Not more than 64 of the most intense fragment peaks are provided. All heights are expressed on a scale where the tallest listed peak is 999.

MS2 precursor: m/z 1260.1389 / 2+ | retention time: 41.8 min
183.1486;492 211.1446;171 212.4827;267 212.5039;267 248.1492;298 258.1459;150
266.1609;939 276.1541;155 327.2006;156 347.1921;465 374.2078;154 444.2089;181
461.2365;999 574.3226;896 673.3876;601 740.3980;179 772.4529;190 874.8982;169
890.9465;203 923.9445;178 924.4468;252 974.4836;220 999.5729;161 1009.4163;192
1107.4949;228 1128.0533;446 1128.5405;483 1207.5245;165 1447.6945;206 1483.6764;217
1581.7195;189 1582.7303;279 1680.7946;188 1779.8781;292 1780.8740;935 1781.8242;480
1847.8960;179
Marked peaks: y2 276.15, y3 347.19, y4 461.24, y5 574.32, y6 673.39, y7 772.45, y9 999.57, y16 1779.88, b2 266.16, b6 740.40, b16++ 923.94, y2-H2O 258.15, y4-NH3 444.21, b2-H2O 248.15, internal PI-CO 183.15, internal PI 211.14, internal NIV 327.20, internal PIY 374.21, b16++ iso1 924.45
Peptide call: HKPIYTPHVDC(cam)GDNIVVINAEK (prob. 90%)
Modified residues: carbamidomethylation on C11; Molecular formula: C111H175N31O34S; Explained intensity: 57%; From protein: Large ribosomal subunit protein uL13 (rplM, A0A1I7ND39); Location: 40-61; Precursor neutral mass: 2518.263 Da; Residues whose order the peaks leave open: H1-K2, P3-T6, P7-D13, N14-I15, E21-K22

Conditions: Sample organism: Hyphomicrobium sp. MC8b. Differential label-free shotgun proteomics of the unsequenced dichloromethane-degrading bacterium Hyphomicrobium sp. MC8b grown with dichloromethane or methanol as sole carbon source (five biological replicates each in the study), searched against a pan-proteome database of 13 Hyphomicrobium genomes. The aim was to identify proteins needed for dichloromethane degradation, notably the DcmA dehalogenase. Experimental condition: strain: MC8b; material: cells; medium: mineral minimal medium; time: exponential phase; genome: PRJEB40967. Digestion protease: trypsin. Spectra were acquired on Q Exactive HF.